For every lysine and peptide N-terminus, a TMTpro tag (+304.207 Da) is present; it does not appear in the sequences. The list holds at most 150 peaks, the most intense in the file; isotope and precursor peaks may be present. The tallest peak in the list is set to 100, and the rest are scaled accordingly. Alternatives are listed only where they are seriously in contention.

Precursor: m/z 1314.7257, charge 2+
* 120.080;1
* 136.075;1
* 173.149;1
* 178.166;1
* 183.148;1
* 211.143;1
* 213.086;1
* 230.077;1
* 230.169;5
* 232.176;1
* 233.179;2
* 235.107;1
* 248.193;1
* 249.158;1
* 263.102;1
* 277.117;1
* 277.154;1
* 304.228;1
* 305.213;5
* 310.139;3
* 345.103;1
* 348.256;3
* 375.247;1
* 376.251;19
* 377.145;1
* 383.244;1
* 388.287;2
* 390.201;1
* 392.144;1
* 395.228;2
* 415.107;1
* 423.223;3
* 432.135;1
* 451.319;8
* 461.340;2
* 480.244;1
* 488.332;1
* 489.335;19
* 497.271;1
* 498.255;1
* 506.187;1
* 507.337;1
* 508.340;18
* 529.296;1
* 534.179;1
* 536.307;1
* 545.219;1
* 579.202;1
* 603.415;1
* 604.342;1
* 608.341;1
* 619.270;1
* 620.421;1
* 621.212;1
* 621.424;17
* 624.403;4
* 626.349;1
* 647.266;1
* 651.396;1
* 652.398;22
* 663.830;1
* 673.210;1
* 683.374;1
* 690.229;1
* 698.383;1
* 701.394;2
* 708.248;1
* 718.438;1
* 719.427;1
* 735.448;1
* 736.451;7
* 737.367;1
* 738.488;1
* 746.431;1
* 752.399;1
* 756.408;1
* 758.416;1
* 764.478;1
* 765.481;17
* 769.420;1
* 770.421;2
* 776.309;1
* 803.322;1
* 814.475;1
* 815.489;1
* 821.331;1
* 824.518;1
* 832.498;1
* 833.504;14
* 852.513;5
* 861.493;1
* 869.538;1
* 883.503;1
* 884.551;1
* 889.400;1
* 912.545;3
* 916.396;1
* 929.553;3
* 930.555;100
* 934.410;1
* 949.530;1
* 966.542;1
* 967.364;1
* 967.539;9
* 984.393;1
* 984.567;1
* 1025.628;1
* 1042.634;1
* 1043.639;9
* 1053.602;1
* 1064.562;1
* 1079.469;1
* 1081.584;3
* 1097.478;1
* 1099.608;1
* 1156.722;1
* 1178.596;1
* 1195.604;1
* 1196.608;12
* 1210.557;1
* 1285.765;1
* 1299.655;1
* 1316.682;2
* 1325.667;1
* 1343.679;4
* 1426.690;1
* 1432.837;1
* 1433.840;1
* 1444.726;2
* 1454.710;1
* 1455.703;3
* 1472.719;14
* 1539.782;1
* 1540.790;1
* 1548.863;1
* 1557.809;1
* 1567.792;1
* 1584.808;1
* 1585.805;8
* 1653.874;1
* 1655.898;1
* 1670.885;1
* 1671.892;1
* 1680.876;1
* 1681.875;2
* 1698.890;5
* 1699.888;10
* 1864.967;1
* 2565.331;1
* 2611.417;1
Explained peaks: 930.555 -> y6, 652.398 -> b3, 376.251 -> b1, 489.335 -> b2, 508.340 -> y2, 621.424 -> y3, 765.481 -> b4, 1472.719 -> b10, 833.504 -> y5, 1196.608 -> b8, 967.539 -> b6, 1043.639 -> y7, 451.319 -> y1, 1585.805 -> b11, 736.451 -> y4, 305.213 -> whole tag, 852.513 -> b5, 1698.890 -> b12, 1343.679 -> b9, 624.403 -> a3, 348.256 -> a1, 310.139 -> int PPD, 912.545 -> y6-H2O, 1081.584 -> b7, 1455.703 -> b10-NH3, 423.223 -> int LPPD, 461.340 -> a2, 1444.726 -> a10, 1681.875 -> b12-NH3, 1557.809 -> a11, 1156.722 -> y8, 432.135 -> int SDND, 1454.710 -> b10-H2O, 120.080 -> immonium F, 277.117 -> int FE, 1567.792 -> b11-H2O, 1178.596 -> b8-H2O, 480.244 -> int PPDIG, 506.187 -> int NDFE, 1285.765 -> y9, 719.427 -> y4-NH3, 345.103 -> int DND, 949.530 -> b6-H2O, 824.518 -> a5, 815.489 -> y5-H2O, 1680.876 -> b12-H2O, 277.154 -> int LY, 1432.837 -> y10, 390.201 -> int FEI, 1025.628 -> y7-H2O, 1325.667 -> b9-H2O, 1670.885 -> a12, 392.144 -> int DFE, 213.086 -> int PD, 377.145 -> int NDF, 136.075 -> immonium Y, 230.077 -> int DN, 183.148 -> int LP-CO, 718.438 -> y4-H2O, 249.158 -> int LY-CO, 263.102 -> int DF, 235.107 -> int DF-CO, 211.143 -> int LP, 1064.562 -> b7-NH3, 603.415 -> y3-H2O
Proposed sequence: ALYLSDNDFEILPPDIGK - 99%
Formula: C109[13C]14H192N22[15N]4O36 | Calculated mass: 2627.4344 Da | Share of listed intensity explained: 85% | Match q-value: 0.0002 | From protein: Ras suppressor protein 1 (Rsu1, Q01730) | Location: 138-155 | Organism: Mus musculus | Measured neutral mass: 2627.437 Da | Order taken from the database: none

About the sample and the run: Taxon: Mus musculus. The digestion used trypsin. The mass spectrometer used for acquisition was Orbitrap Fusion Lumos.